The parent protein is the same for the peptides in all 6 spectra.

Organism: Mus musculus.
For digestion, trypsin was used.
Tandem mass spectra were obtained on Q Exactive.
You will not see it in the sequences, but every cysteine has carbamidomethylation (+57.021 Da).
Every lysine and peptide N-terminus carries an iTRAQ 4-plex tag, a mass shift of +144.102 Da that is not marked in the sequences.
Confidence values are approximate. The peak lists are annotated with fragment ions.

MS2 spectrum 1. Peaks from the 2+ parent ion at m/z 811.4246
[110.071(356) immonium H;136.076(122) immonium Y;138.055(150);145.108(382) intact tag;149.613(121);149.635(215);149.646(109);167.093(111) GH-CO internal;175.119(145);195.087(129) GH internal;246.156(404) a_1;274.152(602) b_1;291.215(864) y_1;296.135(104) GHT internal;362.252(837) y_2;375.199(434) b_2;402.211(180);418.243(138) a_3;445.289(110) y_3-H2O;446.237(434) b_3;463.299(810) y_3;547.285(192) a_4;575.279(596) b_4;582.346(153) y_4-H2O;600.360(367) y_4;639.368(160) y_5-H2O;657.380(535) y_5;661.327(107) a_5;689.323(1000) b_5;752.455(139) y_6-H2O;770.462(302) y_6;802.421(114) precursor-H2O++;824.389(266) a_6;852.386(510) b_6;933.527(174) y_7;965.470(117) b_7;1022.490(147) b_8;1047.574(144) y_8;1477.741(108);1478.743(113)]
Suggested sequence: ETAENYLGHTAK, very strong

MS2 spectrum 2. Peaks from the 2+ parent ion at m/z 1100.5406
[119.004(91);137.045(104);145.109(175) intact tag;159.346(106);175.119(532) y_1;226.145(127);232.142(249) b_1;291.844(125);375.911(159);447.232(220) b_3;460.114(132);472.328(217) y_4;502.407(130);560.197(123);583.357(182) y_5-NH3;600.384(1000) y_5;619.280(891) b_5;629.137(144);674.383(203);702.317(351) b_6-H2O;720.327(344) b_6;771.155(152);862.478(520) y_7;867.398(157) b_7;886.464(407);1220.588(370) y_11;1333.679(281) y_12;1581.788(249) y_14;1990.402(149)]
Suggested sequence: STNGDTFLGGEDFDQALLR, very strong

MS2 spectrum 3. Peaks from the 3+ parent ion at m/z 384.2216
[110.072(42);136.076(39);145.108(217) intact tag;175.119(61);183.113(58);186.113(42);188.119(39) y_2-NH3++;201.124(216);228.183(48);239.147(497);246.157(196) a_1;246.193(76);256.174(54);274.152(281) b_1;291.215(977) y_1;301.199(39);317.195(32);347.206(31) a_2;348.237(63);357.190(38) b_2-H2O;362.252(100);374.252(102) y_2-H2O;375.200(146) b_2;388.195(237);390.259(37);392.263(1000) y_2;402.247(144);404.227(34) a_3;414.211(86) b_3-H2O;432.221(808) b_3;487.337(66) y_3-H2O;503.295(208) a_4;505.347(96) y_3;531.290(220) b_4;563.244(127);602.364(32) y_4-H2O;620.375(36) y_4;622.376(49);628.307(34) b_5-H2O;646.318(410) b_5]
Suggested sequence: ETGVDLTK, very strong

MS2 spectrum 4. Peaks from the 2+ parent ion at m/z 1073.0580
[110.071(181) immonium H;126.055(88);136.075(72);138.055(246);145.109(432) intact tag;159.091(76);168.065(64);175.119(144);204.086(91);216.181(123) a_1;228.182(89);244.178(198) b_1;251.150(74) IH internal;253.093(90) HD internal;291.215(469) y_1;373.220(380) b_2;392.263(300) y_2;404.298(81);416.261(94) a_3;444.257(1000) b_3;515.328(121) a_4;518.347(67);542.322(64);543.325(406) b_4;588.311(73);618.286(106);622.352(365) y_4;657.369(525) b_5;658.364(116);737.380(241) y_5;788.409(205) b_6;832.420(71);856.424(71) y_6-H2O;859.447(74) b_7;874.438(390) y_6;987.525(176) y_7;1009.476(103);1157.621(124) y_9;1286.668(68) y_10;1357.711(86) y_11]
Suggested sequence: VEAVNMAEGIIHDTETK, very strong

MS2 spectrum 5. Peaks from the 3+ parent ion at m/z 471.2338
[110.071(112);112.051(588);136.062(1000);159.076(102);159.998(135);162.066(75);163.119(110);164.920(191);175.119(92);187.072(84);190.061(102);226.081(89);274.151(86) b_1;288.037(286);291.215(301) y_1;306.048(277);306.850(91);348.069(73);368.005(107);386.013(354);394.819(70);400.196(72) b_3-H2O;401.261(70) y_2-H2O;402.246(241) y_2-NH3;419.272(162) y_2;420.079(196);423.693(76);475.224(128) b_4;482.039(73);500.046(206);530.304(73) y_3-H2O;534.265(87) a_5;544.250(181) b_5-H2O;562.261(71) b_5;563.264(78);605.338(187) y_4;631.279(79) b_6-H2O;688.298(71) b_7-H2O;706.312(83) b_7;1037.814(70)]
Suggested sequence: EGSGSSGTGEQK, very strong

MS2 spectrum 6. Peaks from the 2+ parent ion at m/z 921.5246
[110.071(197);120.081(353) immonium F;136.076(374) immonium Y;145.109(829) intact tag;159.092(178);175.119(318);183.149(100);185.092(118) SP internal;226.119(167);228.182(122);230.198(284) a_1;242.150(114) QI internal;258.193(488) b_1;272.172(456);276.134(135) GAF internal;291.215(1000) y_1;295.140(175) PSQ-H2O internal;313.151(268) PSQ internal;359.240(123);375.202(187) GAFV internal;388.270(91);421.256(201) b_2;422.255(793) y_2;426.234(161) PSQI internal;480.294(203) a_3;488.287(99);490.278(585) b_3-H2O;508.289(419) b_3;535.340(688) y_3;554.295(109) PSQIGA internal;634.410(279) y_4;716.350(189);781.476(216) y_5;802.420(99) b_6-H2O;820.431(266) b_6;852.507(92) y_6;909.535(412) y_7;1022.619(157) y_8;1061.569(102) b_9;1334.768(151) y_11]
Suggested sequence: LYSPSQIGAFVLMK, very strong

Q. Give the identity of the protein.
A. Stress-70 protein, mitochondrial (Hspa9, P38647).

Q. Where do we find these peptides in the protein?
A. LYSPSQIGAFVLMK (160-173), ETAENYLGHTAK (176-187), STNGDTFLGGEDFDQALLR (266-284), ETGVDLTK (293-300), VEAVNMAEGIIHDTETK (579-595), EGSGSSGTGEQK (660-671).

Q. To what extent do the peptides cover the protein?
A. 12% coverage, from 82 of 679 residues.